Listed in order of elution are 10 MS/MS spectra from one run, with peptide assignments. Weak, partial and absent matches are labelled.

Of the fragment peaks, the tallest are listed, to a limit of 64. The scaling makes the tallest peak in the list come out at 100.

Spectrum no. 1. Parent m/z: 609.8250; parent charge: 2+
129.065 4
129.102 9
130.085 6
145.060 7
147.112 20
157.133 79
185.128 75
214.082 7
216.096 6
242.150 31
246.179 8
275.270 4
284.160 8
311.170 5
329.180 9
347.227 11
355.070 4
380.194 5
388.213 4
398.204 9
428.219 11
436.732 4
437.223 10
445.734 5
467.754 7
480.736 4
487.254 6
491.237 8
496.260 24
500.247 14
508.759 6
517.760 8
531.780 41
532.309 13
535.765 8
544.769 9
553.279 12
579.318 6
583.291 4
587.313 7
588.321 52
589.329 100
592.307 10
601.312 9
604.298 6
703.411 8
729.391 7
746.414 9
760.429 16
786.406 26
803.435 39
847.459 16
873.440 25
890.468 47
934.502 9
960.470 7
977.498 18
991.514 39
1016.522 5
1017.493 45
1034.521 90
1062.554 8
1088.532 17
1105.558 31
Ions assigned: 129.065 is int. AG; 129.102 is y1-H2O; 130.085 is y1-NH3; 145.060 is int. GS; 147.112 is y1; 157.133 is a2; 185.128 is b2; 216.096 is int. AGS; 242.150 is b3; 246.179 is y2; 311.170 is b4-H2O; 329.180 is b4; 347.227 is y3; 398.204 is b5-H2O; 436.732 is y9-H2O++; 437.223 is y9-NH3++; 445.734 is y9++; 480.736 is y10-NH3++; 508.759 is y11-H2O++; 517.760 is y11++; 532.309 is y5; 544.769 is y12-NH3++; 553.279 is y12++; 589.329 is y6; 601.312 is p-NH3++; 729.391 is y7-NH3; 746.414 is y7; 786.406 is y8-NH3; 803.435 is y8; 873.440 is y9-NH3; 890.468 is y9; 960.470 is y10-NH3; 977.498 is y10; 1017.493 is y11-NH3; 1034.521 is y11; 1088.532 is y12-NH3; 1105.558 is y12
Proposed peptides:
1. LAGSSGR[+0.9840]GGQTVK, probability 50%
2. LAGSSGRGGQ[+0.9840]TVK, probability 50%
Positional isomers that this scan does not fully resolve.
Neutral mass: 1217.635 Da

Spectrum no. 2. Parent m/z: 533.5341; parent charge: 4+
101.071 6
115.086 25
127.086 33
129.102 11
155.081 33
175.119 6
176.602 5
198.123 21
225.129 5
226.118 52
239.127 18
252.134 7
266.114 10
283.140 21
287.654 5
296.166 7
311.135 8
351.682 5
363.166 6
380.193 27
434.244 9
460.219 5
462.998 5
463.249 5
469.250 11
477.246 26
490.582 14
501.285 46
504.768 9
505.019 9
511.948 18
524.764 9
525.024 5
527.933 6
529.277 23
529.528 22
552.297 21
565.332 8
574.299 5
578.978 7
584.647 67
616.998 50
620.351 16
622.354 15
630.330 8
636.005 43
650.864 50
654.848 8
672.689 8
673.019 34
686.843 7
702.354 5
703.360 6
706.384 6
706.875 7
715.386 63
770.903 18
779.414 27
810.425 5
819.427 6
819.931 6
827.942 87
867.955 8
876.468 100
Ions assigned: 101.071 is Imm-Q; 127.086 is int. GP-CO; 155.081 is int. GP; 175.119 is y1; 198.123 is a2; 226.118 is b2; 252.134 is int. GPP; 266.114 is b3-NH3; 283.140 is b3; 363.166 is b4-NH3; 380.193 is b4; 434.244 is y12+++; 460.219 is b5-NH3; 462.998 is y17++++; 463.249 is y17++++ 13C; 477.246 is b5; 501.285 is y9++; 529.277 is p-NH3++++; 529.528 is p-NH3++++ 13C; 552.297 is y15+++; 565.332 is y10++; 574.299 is b6; 584.647 is y16+++; 616.998 is y17+++; 620.351 is y6; 622.354 is y11++; 636.005 is y18+++; 650.864 is y12++; 702.354 is b7; 706.384 is y13-H2O++; 706.875 is y13-NH3++; 715.386 is y13++; 770.903 is y14-NH3++; 779.414 is y14++; 819.427 is y15-NH3++; 819.931 is y15-NH3++ 13C; 827.942 is y15++; 867.955 is y16-NH3++; 876.468 is y16++
Proposed peptides:
1. PQGPPPQEGNKPQRPPPPGR, probability 99%
Modified residues: none | Calculated mass: 2130.1083 Da | Error: -0.5 ppm | Explained intensity: 79% | Neutral mass: 2130.107 Da | Stretches of unproven order: P1-Q2, P12-R14, P15-G19

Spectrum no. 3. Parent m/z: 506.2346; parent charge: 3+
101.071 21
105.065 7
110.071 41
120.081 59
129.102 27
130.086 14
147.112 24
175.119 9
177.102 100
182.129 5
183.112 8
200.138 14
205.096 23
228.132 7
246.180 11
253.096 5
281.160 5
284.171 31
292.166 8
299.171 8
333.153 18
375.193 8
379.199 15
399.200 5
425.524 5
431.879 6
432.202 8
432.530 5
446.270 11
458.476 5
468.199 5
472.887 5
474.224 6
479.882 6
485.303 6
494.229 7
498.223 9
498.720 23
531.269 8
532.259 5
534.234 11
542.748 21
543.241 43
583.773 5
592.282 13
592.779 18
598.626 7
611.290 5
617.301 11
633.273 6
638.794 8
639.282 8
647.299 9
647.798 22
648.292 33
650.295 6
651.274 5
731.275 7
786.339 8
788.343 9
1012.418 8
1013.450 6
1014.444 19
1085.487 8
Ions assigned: 101.071 is Imm-Q; 110.071 is Imm-H; 120.081 is Imm-F; 129.102 is y1-H2O; 130.086 is y1-NH3; 147.112 is y1; 177.102 is a2; 200.138 is int. QV-CO; 205.096 is b2; 228.132 is int. QV; 284.171 is y2; 299.171 is int. QVA; 333.153 is b3; 399.200 is y3; 498.720 is y8-H2O++; 534.234 is y9-H2O++; 543.241 is y9++; 583.773 is y10-H2O++; 592.779 is y10++; 633.273 is y5-H2O; 647.798 is y11-H2O++; 648.292 is y11-NH3++; 651.274 is y5; 731.275 is int. PEHHN[+0.9840]D; 788.343 is y6; 1014.444 is y8; 1085.487 is y9
Proposed peptides:
1. GFQVAPEHHN[+0.9840]DHK, probability 99%
Modified residues: deamidation on N10 | Calculated mass: 1515.6855 Da | Error: -2.3 ppm | Explained intensity: 67% | Neutral mass: 1515.682 Da | Stretches of unproven order: G1-F2, P6-E7, H9-N10

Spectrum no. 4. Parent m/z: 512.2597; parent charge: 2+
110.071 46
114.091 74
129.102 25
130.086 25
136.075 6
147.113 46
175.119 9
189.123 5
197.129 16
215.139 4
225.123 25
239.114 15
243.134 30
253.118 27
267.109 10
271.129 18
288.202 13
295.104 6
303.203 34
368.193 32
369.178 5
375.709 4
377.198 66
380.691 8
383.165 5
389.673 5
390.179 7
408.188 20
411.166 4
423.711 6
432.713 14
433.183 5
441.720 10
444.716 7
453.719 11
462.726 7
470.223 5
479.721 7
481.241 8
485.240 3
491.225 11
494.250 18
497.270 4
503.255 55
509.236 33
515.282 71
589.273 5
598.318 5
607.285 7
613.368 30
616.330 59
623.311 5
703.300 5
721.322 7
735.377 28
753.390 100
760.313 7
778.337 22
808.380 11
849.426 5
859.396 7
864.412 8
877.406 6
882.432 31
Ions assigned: 110.071 is Imm-H; 114.091 is a1; 129.102 is y1-H2O; 130.086 is y1-NH3; 147.113 is y1; 239.114 is int. HT; 243.134 is a2; 253.118 is b2-H2O; 267.109 is int. EH; 271.129 is b2; 303.203 is y3; 368.193 is y7-H2O++; 369.178 is int. PDGV; 377.198 is y7++; 389.673 is b7++; 390.179 is b3-H2O; 408.188 is b3; 432.713 is y8-H2O++; 441.720 is y8++; 481.241 is a4; 491.225 is b4-H2O; 497.270 is y5-H2O; 503.255 is p-H2O++; 509.236 is b4; 515.282 is y5; 598.318 is y6-H2O; 616.330 is y6; 703.300 is b6-H2O; 721.322 is b6; 735.377 is y7-H2O; 753.390 is y7; 778.337 is b7; 859.396 is b8-H2O; 877.406 is b8; 882.432 is y8
Proposed peptides:
1. [+42.0106]-VEHTPDGVK, probability 99%
Modified residues: acetylation on the N-terminus | Calculated mass: 1022.5033 Da | Error: +1.5 ppm | Explained intensity: 79% | Neutral mass: 1022.505 Da | Stretches of unproven order: P5-D6

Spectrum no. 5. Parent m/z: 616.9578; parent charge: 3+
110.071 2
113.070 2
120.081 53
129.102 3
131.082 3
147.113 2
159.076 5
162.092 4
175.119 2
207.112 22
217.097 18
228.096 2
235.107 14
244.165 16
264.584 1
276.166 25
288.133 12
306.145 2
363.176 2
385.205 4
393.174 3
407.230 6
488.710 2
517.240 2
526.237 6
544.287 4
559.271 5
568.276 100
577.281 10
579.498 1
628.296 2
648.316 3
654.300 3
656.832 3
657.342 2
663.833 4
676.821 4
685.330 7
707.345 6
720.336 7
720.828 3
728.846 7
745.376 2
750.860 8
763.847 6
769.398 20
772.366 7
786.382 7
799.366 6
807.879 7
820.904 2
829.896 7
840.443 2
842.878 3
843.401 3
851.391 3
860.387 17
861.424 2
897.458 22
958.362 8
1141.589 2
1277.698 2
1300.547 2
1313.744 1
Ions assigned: 110.071 is Imm-H; 120.081 is Imm-F; 129.102 is y1-H2O; 131.082 is int. SA-CO; 147.113 is y1; 159.076 is int. SA; 207.112 is a2; 217.097 is b2-H2O; 235.107 is b2; 244.165 is y2; 288.133 is b3-H2O; 306.145 is b3; 363.176 is int. PQH; 385.205 is y6++; 393.174 is b4; 407.230 is y3; 526.237 is int. PQHY; 544.287 is y4; 648.316 is y13-NH3++; 656.832 is y13++; 676.821 is y14-NH3++; 685.330 is y14++; 720.336 is y15-NH3++; 728.846 is y15++; 763.847 is y16-NH3++; 769.398 is y6; 772.366 is y16++; 799.366 is y17-NH3++; 807.879 is y17++; 840.443 is y7; 842.878 is b18-H2O++; 851.391 is y18++; 897.458 is y8; 1141.589 is y10
Proposed peptides:
1. FSASSGGGGSR[+0.9840]GAPQHYPK, probability 95%
Modified residues: citrullination on R11 | Calculated mass: 1847.8551 Da | Error: -1.9 ppm | Explained intensity: 55% | Neutral mass: 1847.852 Da | Stretches of unproven order: S10-R11, P14-Q15

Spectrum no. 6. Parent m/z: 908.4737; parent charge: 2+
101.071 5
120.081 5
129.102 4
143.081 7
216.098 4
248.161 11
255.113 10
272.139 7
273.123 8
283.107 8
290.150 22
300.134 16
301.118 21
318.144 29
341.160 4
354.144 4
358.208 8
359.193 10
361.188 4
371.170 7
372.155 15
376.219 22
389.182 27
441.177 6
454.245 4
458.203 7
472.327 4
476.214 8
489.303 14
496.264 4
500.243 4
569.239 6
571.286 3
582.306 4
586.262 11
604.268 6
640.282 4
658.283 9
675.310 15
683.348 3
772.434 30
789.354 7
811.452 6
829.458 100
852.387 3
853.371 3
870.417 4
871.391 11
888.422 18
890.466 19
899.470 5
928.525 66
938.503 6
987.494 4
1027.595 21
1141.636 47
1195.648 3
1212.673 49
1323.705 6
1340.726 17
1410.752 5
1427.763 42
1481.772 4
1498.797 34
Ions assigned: 101.071 is Imm-Q; 120.081 is Imm-F; 129.102 is y1-H2O; 143.081 is a1; 216.098 is int. SQ; 248.161 is y2; 290.150 is a2; 300.134 is b2-H2O; 301.118 is b2-NH3; 318.144 is b2; 341.160 is int. GPW; 358.208 is y3-H2O; 359.193 is y3-NH3; 361.188 is a3; 371.170 is b3-H2O; 372.155 is b3-NH3; 376.219 is y3; 389.182 is b3; 454.245 is int. GPWI; 458.203 is b4-H2O; 476.214 is b4; 489.303 is y4; 586.262 is b5-H2O; 604.268 is b5; 658.283 is b6-NH3; 675.310 is b6; 772.434 is y6; 789.354 is b7; 811.452 is y7-H2O; 829.458 is y7; 870.417 is b8-H2O; 871.391 is b8-NH3; 888.422 is b8; 899.470 is p-H2O++; 928.525 is y8; 987.494 is b9; 1027.595 is y9; 1141.636 is y10; 1195.648 is y11-NH3; 1212.673 is y11; 1323.705 is y12-NH3; 1340.726 is y12; 1427.763 is y13; 1481.772 is y14-NH3; 1498.797 is y14
Proposed peptides:
1. [+42.0106]-QFASQANVVGPWIQTK, probability 99%
Modified residues: acetylation on the N-terminus | Calculated mass: 1814.9315 Da | Error: +0.7 ppm | Explained intensity: 87% | Neutral mass: 1814.933 Da | Stretches of unproven order: Q1-F2, P11-W12, T15-K16

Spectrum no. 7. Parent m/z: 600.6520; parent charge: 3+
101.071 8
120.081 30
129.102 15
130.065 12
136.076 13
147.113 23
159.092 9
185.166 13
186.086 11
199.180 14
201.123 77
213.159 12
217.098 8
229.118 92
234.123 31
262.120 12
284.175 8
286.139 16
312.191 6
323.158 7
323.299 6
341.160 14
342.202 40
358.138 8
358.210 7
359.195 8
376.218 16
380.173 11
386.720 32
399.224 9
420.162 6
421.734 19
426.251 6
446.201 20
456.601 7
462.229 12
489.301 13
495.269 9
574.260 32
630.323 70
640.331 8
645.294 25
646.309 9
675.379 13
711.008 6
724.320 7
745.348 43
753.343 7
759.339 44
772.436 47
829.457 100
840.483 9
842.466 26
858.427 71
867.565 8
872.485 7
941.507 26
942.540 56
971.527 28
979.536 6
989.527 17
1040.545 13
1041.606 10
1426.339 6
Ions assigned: 101.071 is Imm-Q; 120.081 is Imm-F; 129.102 is y1-H2O; 147.113 is y1; 159.092 is Imm-W; 185.166 is int. VI-CO; 186.086 is int. AN; 213.159 is int. VI; 341.160 is int. GPW; 358.138 is b3-NH3; 358.210 is y3-H2O; 359.195 is y3-NH3; 376.218 is y3; 386.720 is y6++; 446.201 is b4; 489.301 is y4; 574.260 is b5; 645.294 is b6; 675.379 is y5; 759.339 is b7; 772.436 is y6; 829.457 is y7; 942.540 is y8; 1041.606 is y9
Proposed peptides:
1. [+42.0106]-QFGAQANVIGPWIQTK, probability 99%
Modified residues: acetylation on the N-terminus | Calculated mass: 1798.9366 Da | Error: -1.4 ppm | Explained intensity: 42% | Neutral mass: 1798.934 Da | Stretches of unproven order: Q1-A4, Q14-T15

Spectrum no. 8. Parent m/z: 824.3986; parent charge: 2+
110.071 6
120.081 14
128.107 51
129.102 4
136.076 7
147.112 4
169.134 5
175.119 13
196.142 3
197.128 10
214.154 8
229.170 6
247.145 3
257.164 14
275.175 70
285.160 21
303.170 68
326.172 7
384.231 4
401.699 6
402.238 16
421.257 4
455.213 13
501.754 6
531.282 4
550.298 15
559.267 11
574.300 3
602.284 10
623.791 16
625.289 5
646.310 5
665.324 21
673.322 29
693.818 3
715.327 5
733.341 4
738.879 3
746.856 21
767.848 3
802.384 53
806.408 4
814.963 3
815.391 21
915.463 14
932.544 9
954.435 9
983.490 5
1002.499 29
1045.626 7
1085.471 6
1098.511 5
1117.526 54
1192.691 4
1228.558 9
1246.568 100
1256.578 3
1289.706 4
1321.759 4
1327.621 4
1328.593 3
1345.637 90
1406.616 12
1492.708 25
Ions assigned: 110.071 is Imm-H; 120.081 is Imm-F; 128.107 is a1; 175.119 is y1; 247.145 is int. FV; 275.175 is a2; 285.160 is b2-H2O; 303.170 is b2; 384.231 is b3-H2O; 401.699 is y6++; 402.238 is b3; 421.257 is y3; 501.754 is y8++; 531.282 is b4; 550.298 is y4; 559.267 is y9++; 623.791 is y10++; 646.310 is b5; 665.324 is y5; 673.322 is y11++; 715.327 is b6-H2O; 733.341 is b6; 746.856 is y12++; 802.384 is y6; 815.391 is p-H2O++; 915.463 is y7; 983.490 is b8; 1002.499 is y8; 1098.511 is b9; 1117.526 is y9; 1228.558 is y10-H2O; 1246.568 is y10; 1327.621 is y11-H2O; 1345.637 is y11; 1492.708 is y12
Proposed peptides:
1. [+42.0106]-LFVEDSIHDEFVR, probability 90%
Modified residues: acetylation on the N-terminus | Calculated mass: 1646.7940 Da | Error: -6.9 ppm | Explained intensity: 83% | Neutral mass: 1646.783 Da | Stretches of unproven order: F11-V12

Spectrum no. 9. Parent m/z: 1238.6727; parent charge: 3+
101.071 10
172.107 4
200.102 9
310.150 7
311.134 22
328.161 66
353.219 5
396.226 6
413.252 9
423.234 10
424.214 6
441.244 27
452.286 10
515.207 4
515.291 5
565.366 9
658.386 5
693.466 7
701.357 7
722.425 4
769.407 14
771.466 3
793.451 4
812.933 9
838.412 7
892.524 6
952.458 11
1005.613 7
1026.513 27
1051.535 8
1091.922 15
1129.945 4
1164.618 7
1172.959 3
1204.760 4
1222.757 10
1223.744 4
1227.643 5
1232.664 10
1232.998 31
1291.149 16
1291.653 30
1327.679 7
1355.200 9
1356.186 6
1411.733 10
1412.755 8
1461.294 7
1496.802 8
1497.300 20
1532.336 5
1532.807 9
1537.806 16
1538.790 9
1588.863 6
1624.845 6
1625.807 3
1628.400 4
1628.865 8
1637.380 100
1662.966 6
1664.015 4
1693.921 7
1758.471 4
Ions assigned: 101.071 is a1; 172.107 is a2; 200.102 is b2; 310.150 is b3-H2O; 311.134 is b3-NH3; 328.161 is b3; 353.219 is int. PLAA; 413.252 is a4; 423.234 is b4-H2O; 424.214 is b4-NH3; 441.244 is b4; 452.286 is int. QIPL; 515.207 is int. PSNES; 515.291 is y5; 565.366 is int. PLAAVI; 701.357 is y7; 722.425 is b7; 769.407 is y14++; 793.451 is b8; 812.933 is y15++; 838.412 is y8; 892.524 is b9; 952.458 is y9; 1005.613 is b10; 1026.513 is y19++; 1051.535 is y10; 1164.618 is y11; 1232.664 is p-H2O+++; 1232.998 is p-NH3+++; 1291.149 is y24++; 1291.653 is y24++ 13C; 1327.679 is y12; 1355.200 is y25++; 1411.733 is y26++; 1461.294 is y27++; 1496.802 is y28++; 1497.300 is y28++ 13C; 1532.336 is y29++; 1537.806 is y14; 1588.863 is y30++; 1624.845 is y15; 1628.400 is y31-H2O++; 1628.865 is y31-NH3++; 1637.380 is y31++; 1662.966 is b16; 1693.921 is y32++
Proposed peptides:
1. QAQIPLAAVIKPFATIPSNESPLYLVNHGESGPVR, probability 99%
Modified residues: none | Calculated mass: 3712.9941 Da | Error: +0.6 ppm | Explained intensity: 85% | Neutral mass: 3712.996 Da | Stretches of unproven order: Q1-A2, P12-I16, P17-E20, P22-L23, G29-E30, S31-R35

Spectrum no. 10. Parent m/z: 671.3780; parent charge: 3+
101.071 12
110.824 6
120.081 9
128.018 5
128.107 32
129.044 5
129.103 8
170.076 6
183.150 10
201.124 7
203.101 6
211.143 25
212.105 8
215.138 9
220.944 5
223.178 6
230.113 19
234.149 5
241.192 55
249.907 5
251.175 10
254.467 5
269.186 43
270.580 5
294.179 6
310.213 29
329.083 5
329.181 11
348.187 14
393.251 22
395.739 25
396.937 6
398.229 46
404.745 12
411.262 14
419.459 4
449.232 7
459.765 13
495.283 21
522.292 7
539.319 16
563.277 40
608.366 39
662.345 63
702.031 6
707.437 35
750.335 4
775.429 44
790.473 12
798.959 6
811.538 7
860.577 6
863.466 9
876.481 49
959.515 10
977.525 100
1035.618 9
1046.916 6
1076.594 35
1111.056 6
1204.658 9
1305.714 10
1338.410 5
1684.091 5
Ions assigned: 101.071 is Imm-Q; 128.107 is a1; 129.103 is y1-H2O; 183.150 is int. PL-CO; 201.124 is int. VT; 203.101 is int. TT; 211.143 is int. PL; 212.105 is int. TQ-H2O; 215.138 is int. TL; 230.113 is int. TQ; 234.149 is y2; 241.192 is a2; 251.175 is b2-H2O; 269.186 is b2; 310.213 is int. PLV; 329.181 is int. VTQ; 348.187 is y3; 398.229 is b3; 411.262 is int. PLVT; 449.232 is y4; 495.283 is b4; 539.319 is int. PLVTQ; 563.277 is y5; 608.366 is b5; 662.345 is y6; 707.437 is b6; 775.429 is y7; 790.473 is b7-H2O; 798.959 is y15-H2O++; 863.466 is y16-H2O++; 876.481 is y8; 959.515 is y9-H2O; 977.525 is y9; 1035.618 is b9; 1076.594 is y10; 1204.658 is y11; 1305.714 is y12
Proposed peptides:
1. [+42.0106]-LLEPLVTQVTTLVNTNSK, probability 99%
Modified residues: acetylation on the N-terminus | Calculated mass: 2011.1201 Da | Error: -3.9 ppm | Explained intensity: 81% | Neutral mass: 2011.112 Da | Stretches of unproven order: L1-L2, S17-K18

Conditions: Organism(s): Homo sapiens. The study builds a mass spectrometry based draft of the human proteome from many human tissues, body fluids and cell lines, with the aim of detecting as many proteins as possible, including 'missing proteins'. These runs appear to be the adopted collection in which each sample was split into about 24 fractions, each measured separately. The enzyme used for digestion was trypsin. Fragmentation by HCD.